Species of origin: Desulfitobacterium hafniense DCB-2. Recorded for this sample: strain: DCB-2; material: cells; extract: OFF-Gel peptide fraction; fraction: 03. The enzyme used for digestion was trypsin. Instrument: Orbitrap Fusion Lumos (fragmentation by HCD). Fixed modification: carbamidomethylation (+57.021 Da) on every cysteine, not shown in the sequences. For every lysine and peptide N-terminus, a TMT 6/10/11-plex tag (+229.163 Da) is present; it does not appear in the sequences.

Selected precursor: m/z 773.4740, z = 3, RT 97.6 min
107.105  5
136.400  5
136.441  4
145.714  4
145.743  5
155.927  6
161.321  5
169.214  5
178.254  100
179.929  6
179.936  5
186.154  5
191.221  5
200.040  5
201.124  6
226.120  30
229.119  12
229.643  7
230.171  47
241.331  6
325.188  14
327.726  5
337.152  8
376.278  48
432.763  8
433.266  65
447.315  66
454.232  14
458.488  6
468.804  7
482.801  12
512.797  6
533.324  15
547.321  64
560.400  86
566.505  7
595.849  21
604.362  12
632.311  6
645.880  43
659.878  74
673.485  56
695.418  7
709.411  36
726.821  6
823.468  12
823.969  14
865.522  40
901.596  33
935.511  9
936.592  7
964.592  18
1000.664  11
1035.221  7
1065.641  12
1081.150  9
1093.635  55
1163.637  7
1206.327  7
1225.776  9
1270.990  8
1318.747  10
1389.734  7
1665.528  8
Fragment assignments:
| m/z | ion |
|---|---|
| 376.28 | y1 +K |
| 447.32 | y2 +A |
| 560.40 | y3 +L |
| 673.49 | y4 +I |
| 901.60 | y6 +Q(deam)V |
| 1000.66 | y7 +V |
| 1225.78 | y9 +PQ |
| 865.52 | b3 +YKD |
| 433.27 | b3^2+ |
| 964.59 | b4 +V |
| 482.80 | b4^2+ |
| 1093.64 | b5 +E |
| 547.32 | b5^2+ |
| 595.85 | b6^2+ +P |
| 1318.75 | b7 +Q |
| 659.88 | b7^2+ |
| 709.41 | b8^2+ +V |
| 823.47 | b10^2+ +Q(deam)V |
| 936.59 | a4 |
| 1065.64 | a5 |
| 201.12 | int. VE-CO |
| 226.12 | int. PQ |
| 229.12 | int. VE |
| 325.19 | int. PQV |
| 454.23 | int. VEPQ |
| 230.17 | whole tag |
| 823.97 | b10^2+ iso1 |
Candidate: YKDVEPQVQ(deam)VILAK
Certainty: very high, 98%
Also possible: none in contention
PTMs: deamidation on Q9
Chemical formula: C99[13C]12H183N20[15N]3O29
Calculated mass: 2317.3866 Da
Bond coverage: 10 of 13
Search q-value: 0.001
From protein: Formiminotransferase-cyclodeaminase (Dhaf_3495, B8FQ52)
Taxon: Desulfitobacterium hafniense
Neutral mass: 2317.400 Da